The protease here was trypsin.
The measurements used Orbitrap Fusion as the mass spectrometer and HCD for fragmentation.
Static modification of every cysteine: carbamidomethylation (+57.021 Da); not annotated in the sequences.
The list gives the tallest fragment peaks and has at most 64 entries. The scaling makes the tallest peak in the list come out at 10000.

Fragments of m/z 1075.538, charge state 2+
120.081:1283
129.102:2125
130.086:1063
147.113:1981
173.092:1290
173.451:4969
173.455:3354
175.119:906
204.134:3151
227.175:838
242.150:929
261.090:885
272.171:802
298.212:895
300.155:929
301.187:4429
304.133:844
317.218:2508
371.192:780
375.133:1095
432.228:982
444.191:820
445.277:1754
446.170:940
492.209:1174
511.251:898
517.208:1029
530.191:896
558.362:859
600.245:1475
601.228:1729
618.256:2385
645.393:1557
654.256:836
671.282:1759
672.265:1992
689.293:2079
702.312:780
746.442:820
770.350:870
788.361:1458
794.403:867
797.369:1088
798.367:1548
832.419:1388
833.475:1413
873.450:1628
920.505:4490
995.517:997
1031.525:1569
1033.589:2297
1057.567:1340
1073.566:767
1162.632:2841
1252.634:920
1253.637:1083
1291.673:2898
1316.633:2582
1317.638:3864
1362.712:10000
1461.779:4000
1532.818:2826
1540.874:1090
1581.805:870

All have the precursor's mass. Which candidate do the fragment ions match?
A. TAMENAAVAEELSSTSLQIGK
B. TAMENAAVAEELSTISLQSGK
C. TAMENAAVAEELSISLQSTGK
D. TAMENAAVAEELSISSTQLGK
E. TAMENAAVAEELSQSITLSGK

Answer: A, TAMENAAVAEELSSTSLQIGK.

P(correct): 0.99
Peak assignments: [(1362.712, "y13"), (920.505, "y9"), (1461.779, "y14"), (204.134, "y2"), (1291.673, "y12"), (1162.632, "y11"), (1532.818, "y15"), (317.218, "y3"), (618.256, "b6"), (1033.589, "y10"), (129.102, "y1-H2O"), (689.293, "b7"), (672.265, "b7-NH3"), (147.113, "y1"), (671.282, "b7-H2O"), (445.277, "y4"), (601.228, "b6-NH3"), (645.393, "y6"), (600.245, "b6-H2O"), (788.361, "b8"), (833.475, "y8"), (173.092, "b2"), (375.133, "int(MEN)"), (130.086, "y1-NH3"), (446.170, "int(AMEN)"), (300.155, "int(VAE)"), (242.150, "int(LQ)"), (530.191, "b5-NH3"), (261.090, "int(ME)"), (770.350, "b8-H2O"), (558.362, "y5"), (304.133, "b3"), (746.442, "y7"), (371.192, "int(AVAE)")]